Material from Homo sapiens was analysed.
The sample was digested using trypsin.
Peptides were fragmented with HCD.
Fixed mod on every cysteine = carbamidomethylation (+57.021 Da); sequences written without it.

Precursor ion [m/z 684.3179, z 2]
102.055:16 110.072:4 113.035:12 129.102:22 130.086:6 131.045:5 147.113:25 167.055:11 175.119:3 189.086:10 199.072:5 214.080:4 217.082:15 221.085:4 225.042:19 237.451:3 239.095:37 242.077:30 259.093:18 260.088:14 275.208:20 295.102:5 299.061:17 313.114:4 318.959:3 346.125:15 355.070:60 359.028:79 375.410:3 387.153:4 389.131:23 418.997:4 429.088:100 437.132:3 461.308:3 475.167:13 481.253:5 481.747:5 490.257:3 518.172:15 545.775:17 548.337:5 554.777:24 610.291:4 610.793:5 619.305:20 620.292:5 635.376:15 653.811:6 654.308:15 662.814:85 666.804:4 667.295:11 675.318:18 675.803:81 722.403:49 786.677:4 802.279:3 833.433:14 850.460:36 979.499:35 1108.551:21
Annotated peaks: 147.113 is y1, 275.208 is y2, 461.308 is y4, 548.337 is y5, 635.376 is y6, 722.403 is y7, 850.460 is y8, 979.499 is y9, 490.257 is y9++, 1108.551 is y10, 554.777 is y10++, 619.305 is y11++, 131.045 is b1, 260.088 is b2, 389.131 is b3, 518.172 is b4, 129.102 is y1-H2O, 130.086 is y1-NH3, 833.433 is y8-NH3, 481.253 is y9-H2O++, 481.747 is y9-NH3++, 545.775 is y10-H2O++, 610.291 is y11-H2O++, 610.793 is y11-NH3++, 242.077 is b2-H2O, 802.279 is b7-H2O, 675.318 is precursor-H2O++, 675.803 is precursor-NH3++, 259.093 is EE internal, 387.153 is EEQ internal, 102.055 is imm. E
Match: [Carbamyl]-SEEEQSSSSVKK
Match confidence: 0.99
Precursor error: +0.0 ppm
Share of listed intensity explained: 50%
Measured neutral mass: 1366.621 Da
Residues whose order the peaks leave open: S9-V10